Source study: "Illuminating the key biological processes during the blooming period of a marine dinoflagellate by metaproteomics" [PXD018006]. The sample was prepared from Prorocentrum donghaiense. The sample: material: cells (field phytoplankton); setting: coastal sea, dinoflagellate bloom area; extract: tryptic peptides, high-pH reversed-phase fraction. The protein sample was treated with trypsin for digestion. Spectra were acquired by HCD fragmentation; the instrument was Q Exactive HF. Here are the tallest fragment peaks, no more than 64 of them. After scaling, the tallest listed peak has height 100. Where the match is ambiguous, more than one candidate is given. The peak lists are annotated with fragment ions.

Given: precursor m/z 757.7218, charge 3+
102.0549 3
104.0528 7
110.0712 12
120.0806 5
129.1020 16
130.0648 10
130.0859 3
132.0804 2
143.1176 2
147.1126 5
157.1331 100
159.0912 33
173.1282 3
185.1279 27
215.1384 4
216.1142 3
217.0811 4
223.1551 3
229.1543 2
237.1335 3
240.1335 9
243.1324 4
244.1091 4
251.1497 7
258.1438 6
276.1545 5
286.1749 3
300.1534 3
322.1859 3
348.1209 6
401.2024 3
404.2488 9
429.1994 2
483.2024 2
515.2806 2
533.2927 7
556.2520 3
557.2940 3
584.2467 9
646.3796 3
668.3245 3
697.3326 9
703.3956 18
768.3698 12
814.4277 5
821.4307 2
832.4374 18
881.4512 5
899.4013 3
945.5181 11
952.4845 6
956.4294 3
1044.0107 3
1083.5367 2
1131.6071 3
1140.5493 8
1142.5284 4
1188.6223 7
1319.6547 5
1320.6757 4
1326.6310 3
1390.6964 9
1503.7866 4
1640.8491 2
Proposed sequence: no confident match